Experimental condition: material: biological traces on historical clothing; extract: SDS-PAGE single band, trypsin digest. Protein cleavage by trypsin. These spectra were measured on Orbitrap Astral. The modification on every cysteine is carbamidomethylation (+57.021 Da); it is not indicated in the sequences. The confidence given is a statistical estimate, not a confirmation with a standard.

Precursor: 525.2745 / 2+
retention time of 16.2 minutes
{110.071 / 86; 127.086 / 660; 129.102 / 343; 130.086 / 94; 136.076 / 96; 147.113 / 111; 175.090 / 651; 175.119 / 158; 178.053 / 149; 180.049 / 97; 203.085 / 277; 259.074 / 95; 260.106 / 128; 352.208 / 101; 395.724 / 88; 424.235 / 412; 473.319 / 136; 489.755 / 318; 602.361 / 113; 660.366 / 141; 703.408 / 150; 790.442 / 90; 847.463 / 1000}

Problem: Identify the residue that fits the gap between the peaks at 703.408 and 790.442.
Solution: The difference is 87.034, which corresponds to serine (S), residue mass 87.032.

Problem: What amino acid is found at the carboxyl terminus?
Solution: The residue is arginine (R).

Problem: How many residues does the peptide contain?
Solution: It has 10 residues.

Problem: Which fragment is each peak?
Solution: 175.090 a2 | 175.119 y1 | 203.085 b2 | 260.106 b3 | 352.208 y6++ | 395.724 y7++ | 424.235 y8++ | 473.319 y4 | 489.755 y9++ | 602.361 y5 | 703.408 y6 | 790.442 y7 | 847.463 y8

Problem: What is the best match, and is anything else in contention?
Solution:
1. AMGSTEGLKR (confident, 99%)

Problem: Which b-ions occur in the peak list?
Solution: b2 and b3.

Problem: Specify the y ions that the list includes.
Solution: y1, y4, y5, y6, y7, y8 and y9.